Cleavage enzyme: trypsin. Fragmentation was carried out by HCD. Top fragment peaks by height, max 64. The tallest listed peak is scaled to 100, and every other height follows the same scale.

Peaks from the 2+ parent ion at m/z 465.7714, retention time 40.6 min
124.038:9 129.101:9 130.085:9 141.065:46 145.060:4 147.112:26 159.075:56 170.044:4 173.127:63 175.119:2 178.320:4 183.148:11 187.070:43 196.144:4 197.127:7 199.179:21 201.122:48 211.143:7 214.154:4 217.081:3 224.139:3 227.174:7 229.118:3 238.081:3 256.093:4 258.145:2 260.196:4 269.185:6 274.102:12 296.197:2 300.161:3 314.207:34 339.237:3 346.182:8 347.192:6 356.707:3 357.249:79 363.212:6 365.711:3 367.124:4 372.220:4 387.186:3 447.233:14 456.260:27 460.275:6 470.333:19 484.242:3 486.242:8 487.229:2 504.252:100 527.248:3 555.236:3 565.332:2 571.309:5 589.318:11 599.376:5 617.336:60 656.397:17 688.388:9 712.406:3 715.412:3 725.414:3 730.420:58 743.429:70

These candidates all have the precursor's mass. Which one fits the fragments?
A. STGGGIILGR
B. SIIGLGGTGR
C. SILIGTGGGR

Final answer: C, SILIGTGGGR.

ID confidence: 99%
Annotation:
- internal GT-H2O, 141.065
- internal GT, 159.075
- a2, 173.127
- y1, 175.119
- internal IL-CO, 199.179
- b2, 201.122
- internal IL, 227.174
- b3-H2O, 296.197
- b3, 314.207
- y4, 346.182
- y8-H2O++, 356.707
- y8++, 365.711
- y5, 447.233
- y6-H2O, 486.242
- y6-NH3, 487.229
- y6, 504.252
- y7, 617.336
- y8-H2O, 712.406
- y8, 730.420